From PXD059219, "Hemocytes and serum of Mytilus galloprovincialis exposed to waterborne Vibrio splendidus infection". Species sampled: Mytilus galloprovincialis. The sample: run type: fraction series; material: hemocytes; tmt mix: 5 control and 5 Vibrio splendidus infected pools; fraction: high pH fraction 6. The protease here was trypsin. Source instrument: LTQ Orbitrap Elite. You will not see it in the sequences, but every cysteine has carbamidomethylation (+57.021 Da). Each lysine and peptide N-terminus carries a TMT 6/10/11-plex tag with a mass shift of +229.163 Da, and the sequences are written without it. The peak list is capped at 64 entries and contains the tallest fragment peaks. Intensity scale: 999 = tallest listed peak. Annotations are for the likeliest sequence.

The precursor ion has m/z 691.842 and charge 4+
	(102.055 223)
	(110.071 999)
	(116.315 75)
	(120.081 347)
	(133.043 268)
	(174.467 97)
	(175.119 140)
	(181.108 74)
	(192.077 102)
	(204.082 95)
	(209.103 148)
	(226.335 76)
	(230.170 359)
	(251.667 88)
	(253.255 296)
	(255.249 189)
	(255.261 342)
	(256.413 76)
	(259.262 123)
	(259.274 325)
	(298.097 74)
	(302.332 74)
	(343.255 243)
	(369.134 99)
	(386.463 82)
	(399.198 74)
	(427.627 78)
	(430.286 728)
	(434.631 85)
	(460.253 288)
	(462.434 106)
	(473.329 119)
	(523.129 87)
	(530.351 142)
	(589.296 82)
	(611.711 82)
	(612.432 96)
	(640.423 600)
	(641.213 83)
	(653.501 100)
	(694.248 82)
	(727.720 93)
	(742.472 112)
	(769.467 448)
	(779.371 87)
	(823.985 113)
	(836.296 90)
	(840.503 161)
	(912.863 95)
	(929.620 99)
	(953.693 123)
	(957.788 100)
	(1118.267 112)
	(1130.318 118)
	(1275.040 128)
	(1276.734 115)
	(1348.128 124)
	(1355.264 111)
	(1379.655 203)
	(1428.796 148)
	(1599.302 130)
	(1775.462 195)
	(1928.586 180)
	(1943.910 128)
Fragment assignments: 110.071 -> imm. H | 430.286 -> b_2 | 640.423 -> b_4 | 769.467 -> b_5 | 230.170 -> intact tag | 120.081 -> imm. F | 460.253 -> y_4 | 133.043 -> imm. C(cam) | 343.255 -> b_1 | 102.055 -> imm. E | 1379.655 -> y_11-NH3 | 840.503 -> b_6 | 175.119 -> y_1 | 369.134 -> int CAH | 612.432 -> a_4 | 589.296 -> y_5
Leading candidate: ISPLEACAHCFFDELREPSTR
Assignment confidence: very likely
Intensity explained: 48% | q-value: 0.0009 | From protein: Glycogen synthase kinase 3 beta (MGAL_10B067063, A0A8B6CP94) | Protein positions: 327-347 | Organism: Mytilus galloprovincialis | Precursor neutral mass: 2763.339 Da | Stretches of unproven order: P3-L4, C7-R16, P18-T20